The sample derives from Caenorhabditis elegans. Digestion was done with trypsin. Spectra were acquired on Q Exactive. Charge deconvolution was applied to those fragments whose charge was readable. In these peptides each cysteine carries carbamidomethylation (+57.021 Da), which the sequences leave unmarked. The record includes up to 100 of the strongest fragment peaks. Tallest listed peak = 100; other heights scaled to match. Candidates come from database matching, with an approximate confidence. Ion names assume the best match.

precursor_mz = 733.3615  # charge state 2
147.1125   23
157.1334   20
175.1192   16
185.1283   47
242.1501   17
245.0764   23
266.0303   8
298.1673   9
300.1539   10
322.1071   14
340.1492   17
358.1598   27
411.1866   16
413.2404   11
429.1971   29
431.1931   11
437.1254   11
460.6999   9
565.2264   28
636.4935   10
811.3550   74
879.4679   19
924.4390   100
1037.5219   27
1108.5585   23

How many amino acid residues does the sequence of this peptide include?
It has 12 residues.

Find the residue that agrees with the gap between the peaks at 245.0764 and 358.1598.
Here the gap is 113.0834, a match for leucine or isoleucine (L/I) with its residue mass of 113.0841.

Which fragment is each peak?
175.1192  y1
811.3550  y6
924.4390  y7
1037.5219  y8
1108.5585  y9
245.0764  b2
358.1598  b3
429.1971  b4
340.1492  b3-H2O
411.1866  b4-H2O
157.1334  internal-LA-CO
185.1283  internal-LA
300.1539  internal-DLA
413.2404  internal-DLAI

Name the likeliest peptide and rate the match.
EDLAIIYEQSER, firm